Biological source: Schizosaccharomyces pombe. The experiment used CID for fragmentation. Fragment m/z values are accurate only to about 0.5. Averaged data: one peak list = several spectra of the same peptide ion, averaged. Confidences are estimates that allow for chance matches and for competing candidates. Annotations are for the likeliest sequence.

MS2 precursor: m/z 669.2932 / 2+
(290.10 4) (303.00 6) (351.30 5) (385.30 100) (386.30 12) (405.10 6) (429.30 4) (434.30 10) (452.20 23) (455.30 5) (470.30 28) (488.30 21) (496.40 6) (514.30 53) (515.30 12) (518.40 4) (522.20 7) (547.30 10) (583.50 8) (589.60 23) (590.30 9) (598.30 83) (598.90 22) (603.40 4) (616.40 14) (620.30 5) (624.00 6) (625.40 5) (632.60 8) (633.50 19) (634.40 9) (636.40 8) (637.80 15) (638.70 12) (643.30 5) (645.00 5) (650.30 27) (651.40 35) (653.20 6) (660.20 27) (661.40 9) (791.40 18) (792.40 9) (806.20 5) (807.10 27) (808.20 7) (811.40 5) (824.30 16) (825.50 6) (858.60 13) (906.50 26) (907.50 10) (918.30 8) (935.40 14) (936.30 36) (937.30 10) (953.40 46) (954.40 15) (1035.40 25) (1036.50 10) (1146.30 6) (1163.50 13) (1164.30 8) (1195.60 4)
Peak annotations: [(303.00, "b3"), (385.30, "y3"), (386.30, "y3 isotope"), (496.40, "y4-H2O"), (514.30, "y4"), (515.30, "y4 isotope"), (518.40, "y8^2+"), (547.30, "b5"), (598.30, "y9^2+"), (643.30, "b6-H2O"), (660.20, "precursor-H2O^2+"), (791.40, "y6"), (792.40, "y6 isotope"), (806.20, "b7-H2O"), (824.30, "b7"), (906.50, "y7"), (907.50, "y7 isotope"), (935.40, "b8-H2O"), (936.30, "b8-NH3"), (937.30, "b8-NH3 isotope"), (953.40, "b8"), (954.40, "b8 isotope"), (1035.40, "y8"), (1036.50, "y8 isotope"), (1163.50, "b10"), (1164.30, "b10 isotope"), (1195.60, "y9")]
Possible identities:
  AAC(cam)EDNYEPIR [99%]
Molecular formula: C55H84N16O21S
Theoretical neutral mass: 1336.5718 Da
Share of listed intensity explained: 57%
From protein: Pre-rRNA-processing protein tsr2 (tsr2, Q9UUA9)
Location: 100-110